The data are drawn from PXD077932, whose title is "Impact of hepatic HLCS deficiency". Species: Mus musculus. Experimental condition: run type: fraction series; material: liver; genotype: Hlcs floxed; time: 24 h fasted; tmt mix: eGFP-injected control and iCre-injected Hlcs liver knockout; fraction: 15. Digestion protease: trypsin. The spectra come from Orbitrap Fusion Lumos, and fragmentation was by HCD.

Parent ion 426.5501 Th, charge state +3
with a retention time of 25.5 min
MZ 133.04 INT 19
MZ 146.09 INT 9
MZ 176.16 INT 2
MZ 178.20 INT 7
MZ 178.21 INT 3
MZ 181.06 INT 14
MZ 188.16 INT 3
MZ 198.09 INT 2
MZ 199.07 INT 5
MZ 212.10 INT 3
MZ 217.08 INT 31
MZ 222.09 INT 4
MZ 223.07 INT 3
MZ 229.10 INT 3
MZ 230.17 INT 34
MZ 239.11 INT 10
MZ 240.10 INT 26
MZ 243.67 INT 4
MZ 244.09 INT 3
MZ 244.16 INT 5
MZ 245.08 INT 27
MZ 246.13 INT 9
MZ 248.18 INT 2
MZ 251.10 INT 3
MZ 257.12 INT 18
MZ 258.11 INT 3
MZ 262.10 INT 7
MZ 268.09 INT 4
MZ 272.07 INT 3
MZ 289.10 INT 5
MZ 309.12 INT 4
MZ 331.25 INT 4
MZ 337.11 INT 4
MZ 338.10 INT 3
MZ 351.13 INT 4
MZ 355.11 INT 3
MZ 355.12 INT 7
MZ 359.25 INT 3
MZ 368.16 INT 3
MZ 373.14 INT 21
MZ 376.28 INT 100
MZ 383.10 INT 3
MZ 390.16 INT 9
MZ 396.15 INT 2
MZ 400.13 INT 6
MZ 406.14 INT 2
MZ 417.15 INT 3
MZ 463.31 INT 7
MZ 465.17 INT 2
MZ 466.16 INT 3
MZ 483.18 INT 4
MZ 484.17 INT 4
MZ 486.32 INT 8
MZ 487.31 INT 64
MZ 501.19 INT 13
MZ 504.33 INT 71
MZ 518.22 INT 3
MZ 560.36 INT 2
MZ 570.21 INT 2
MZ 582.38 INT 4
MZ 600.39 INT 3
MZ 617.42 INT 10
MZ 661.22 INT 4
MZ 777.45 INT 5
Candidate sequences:
  DEQQC[+57.0215]LQK[+229.1629] - confident, 99%
Elemental formula: C49[13C]4H89N14[15N]O19S; Explained intensity: 74%; Backbone bonds with an ion: 6 of 7; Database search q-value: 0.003; Source protein: Delta(14)-sterol reductase TM7SF2 (Tm7sf2, Q71KT5); Observed mass: 1276.628 Da
Peak labels:
| m/z | ion |
|---|---|
| 133.04 | Imm-C(cam) |
| 217.08 | a2 |
| 230.17 | whole tag |
| 240.10 | internal EQ-H2O |
| 244.16 | y2-NH3^2 |
| 245.08 | b2 |
| 257.12 | internal QQ |
| 258.11 | internal EQ |
| 289.10 | internal QC[+57.0215] |
| 355.12 | b3-H2O |
| 359.25 | y1-NH3 |
| 373.14 | b3 |
| 376.28 | y1 |
| 417.15 | internal QQC[+57.0215] |
| 483.18 | b4-H2O |
| 484.17 | b4-NH3 |
| 486.32 | y2-H2O |
| 487.31 | y2-NH3 |
| 501.19 | b4 |
| 504.33 | y2 |
| 600.39 | y3-NH3 |
| 617.42 | y3 |
| 661.22 | b5 |
| 777.45 | y4 |